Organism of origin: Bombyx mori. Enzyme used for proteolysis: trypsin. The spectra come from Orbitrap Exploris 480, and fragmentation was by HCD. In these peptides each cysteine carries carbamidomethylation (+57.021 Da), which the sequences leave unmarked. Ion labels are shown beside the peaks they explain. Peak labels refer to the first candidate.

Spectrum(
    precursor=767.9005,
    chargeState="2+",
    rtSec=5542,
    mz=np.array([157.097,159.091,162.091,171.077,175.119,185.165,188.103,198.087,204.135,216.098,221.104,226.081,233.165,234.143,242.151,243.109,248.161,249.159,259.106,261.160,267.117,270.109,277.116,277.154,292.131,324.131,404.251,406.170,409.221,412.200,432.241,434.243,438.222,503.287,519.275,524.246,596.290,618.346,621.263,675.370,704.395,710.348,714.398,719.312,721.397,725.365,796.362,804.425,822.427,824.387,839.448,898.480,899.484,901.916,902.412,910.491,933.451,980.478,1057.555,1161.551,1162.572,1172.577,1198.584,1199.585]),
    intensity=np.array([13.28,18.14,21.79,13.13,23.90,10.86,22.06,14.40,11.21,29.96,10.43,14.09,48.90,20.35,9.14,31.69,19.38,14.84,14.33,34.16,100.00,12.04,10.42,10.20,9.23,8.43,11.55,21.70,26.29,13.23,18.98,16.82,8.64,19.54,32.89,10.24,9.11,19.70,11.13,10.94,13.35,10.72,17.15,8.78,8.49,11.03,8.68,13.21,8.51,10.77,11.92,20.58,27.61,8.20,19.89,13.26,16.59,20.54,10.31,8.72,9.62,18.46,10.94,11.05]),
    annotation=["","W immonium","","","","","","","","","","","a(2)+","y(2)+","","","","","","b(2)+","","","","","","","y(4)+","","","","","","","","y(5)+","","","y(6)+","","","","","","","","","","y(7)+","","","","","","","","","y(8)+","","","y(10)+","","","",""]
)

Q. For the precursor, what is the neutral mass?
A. The value is 1533.786 Da, the product of (m/z − 1.00728) and 2.

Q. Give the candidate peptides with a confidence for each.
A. LFINNEWVDAVSK
Probability: 0.99
Next best: nothing close

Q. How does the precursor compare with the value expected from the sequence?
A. Theoretical m/z 767.8986; mass error +2.4 ppm.